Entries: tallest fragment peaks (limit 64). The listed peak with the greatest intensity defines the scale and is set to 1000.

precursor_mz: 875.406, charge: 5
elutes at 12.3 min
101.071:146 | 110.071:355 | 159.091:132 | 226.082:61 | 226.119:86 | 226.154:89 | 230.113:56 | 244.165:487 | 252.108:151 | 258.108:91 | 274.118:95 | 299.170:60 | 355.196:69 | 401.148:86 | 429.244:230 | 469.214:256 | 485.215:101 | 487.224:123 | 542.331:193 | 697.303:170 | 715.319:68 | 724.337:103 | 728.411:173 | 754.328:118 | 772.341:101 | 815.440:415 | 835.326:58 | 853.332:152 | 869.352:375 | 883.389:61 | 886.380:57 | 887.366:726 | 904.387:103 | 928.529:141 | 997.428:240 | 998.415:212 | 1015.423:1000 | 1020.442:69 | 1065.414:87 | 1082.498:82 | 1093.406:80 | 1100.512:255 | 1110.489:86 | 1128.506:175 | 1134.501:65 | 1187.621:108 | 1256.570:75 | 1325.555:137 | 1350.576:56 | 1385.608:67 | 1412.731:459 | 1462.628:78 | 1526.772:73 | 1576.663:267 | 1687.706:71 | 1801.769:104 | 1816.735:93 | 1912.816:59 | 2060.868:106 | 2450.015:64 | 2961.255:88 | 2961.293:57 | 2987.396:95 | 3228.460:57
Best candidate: ENSRPMGDQIQEPESEHGSEPDFLHNPQMQISWLGQPK (confidence 0.90)
Modifications: none | Formula: C187H282N54O64S2 | Calculated mass: 4371.9913 Da | Bonds covered: 18 of 37 | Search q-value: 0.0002 | Precursor neutral mass: 4371.994 Da
Identified fragments:
b9	1015.423
b8	887.366
y2	244.165
y12	1412.731
y7	815.440
b8-H2O	869.352
imm. H	110.071
b4-H2O	469.214
a10	1100.512
y4	429.244
y5	542.331
b10	1128.506
y6	728.411
b6-H2O	697.303
internal HN	252.108
imm. Q	101.071
y8	928.529
imm. W	159.091
b4	487.224
b7-H2O	754.328
y10	1187.621
internal PDFLHN	724.337
internal PQMQ	485.215
b7	772.341
internal SW	274.118
internal QE	258.108
y2-H2O	226.154
b26	2961.255
internal PQ	226.119
internal PMGD	401.148
b10-H2O	1110.489
y28+++	1082.498
b11	1256.570
y13	1526.772
y3-NH3	355.196
b6	715.319
b12	1385.608
b22	2450.015
b2-H2O	226.082
internal LGQ	299.170
y28-NH3	3228.460
internal QE-CO	230.113

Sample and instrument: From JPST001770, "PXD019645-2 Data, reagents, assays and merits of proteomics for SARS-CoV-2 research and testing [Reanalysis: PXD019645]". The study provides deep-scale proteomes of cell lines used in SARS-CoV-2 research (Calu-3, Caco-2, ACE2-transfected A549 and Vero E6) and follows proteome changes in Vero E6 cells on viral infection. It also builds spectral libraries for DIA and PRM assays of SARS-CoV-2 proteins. Protein cleavage by trypsin. Data acquired on Orbitrap Fusion Lumos.